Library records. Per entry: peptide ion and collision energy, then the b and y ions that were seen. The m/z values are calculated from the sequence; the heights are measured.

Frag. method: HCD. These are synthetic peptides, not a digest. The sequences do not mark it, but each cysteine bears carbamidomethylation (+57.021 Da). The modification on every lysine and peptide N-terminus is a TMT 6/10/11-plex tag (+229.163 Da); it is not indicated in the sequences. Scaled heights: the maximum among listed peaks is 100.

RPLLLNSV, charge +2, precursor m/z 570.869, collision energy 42
118.086	22	y1
205.118	60	y2
319.161	7	y3
355.250	68	b4(2+)
386.271	46	b1
411.792	64	b5(2+)
468.813	100	b6(2+)
483.324	6	b2
512.329	18	b7(2+)
596.408	25	b3
709.492	57	b4
755.466	3	y7
822.576	26	b5
936.619	24	b6

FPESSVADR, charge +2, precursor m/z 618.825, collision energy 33
175.119	100	y1
290.146	3	y2
361.183	4	y3
377.239	94	b1
430.709	4	y8(2+)
460.251	2	y4
474.291	1	b2
547.283	3	y5
603.334	16	b3
634.315	23	y6
690.366	6	b4
763.358	3	y7
777.398	16	b5
860.411	83	y8
876.466	10	b6
947.504	6	b7
1062.531	25	b8

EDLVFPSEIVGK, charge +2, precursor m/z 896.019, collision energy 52
359.213	16	b1
376.276	3	y1
433.297	7	y2
474.240	100	b2
532.366	3	y3
587.324	16	b3
686.392	5	b4

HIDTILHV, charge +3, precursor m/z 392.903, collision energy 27
118.086	5	y1
184.118	13	b1(2+)
184.618	2	y3(2+)
240.660	3	b2(2+)
241.160	2	y4(2+)
255.145	41	y2
298.174	54	b3(2+)
348.698	28	b4(2+)
349.198	9	y6(2+)
367.229	100	b1
368.229	29	y3
405.240	15	b5(2+)
405.740	7	y7(2+)
461.782	4	b6(2+)
480.313	6	b2
481.313	9	y4
530.311	3	b7(2+)
582.361	17	y5
595.340	7	b3
696.388	22	b4
697.388	24	y6
809.472	22	b5
810.472	7	y7
922.556	8	b6